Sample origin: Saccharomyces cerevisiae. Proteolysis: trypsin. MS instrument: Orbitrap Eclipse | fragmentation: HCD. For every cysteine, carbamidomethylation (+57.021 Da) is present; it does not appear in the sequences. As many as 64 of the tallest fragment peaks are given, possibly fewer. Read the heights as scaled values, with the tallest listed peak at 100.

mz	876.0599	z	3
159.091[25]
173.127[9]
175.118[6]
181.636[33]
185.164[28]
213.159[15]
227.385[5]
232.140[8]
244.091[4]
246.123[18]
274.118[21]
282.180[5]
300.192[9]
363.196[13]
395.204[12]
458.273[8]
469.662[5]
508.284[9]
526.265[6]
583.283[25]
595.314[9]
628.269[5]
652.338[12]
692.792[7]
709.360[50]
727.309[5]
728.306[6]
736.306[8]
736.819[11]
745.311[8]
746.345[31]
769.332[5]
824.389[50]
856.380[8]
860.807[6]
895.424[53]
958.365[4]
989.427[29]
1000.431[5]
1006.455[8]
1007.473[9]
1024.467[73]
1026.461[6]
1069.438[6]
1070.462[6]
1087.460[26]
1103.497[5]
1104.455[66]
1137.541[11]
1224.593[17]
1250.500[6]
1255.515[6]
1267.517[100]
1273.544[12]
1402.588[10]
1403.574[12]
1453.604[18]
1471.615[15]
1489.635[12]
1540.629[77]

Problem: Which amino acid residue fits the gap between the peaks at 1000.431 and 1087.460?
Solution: A difference of 87.029 is observed; it matches serine (S), residue mass 87.032.

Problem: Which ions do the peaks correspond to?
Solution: 175.118 y1 | 232.140 y2 | 395.204 y3 | 508.284 y4 | 595.314 y5 | 652.338 y6 | 709.360 y7 | 824.389 y8 | 895.424 y9 | 1024.467 y10 | 1137.541 y11 | 1224.593 y12 | 856.380 b7 | 1000.431 b9 | 1087.460 b10 | 1273.544 b11 | 1402.588 b12 | 1489.635 b13 | 745.311 b13²⁺ | 1006.455 y10-H2O | 1255.515 b11-H2O | 628.269 b11-H2O²⁺ | 692.792 b12-H2O²⁺ | 1471.615 b13-H2O | 736.306 b13-H2O²⁺ | 244.091 internal DQ | 246.123 internal SW-CO | 274.118 internal SW | 159.091 immonium W

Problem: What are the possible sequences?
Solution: KYTYGDQSGSWESIEADGGSIYGR
Posterior probability: 99%